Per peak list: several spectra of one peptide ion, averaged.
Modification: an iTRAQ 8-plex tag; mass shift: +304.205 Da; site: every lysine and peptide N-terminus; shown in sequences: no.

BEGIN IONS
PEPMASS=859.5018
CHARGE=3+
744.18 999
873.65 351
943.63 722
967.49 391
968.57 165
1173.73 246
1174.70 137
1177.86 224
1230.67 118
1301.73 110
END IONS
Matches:
* VAPEEHPILLTEAPLNPK (confidence 90%)
Molecular formula: C104[13C]14H194N28[15N]2O33
Share of listed intensity explained: 93%
Cleavages seen: 5 of 17
Ion assignments: {"b11-H2O++": 744.18, "y13++": 873.65, "y6": 943.63, "b6": 967.49, "b6 13C": 968.57, "y8": 1173.73, "y8 13C": 1174.70, "b8": 1177.86}

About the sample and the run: Species: Arabidopsis thaliana. The fragments were produced by CID. The fragment scans are low resolution (about ±0.5 m/z).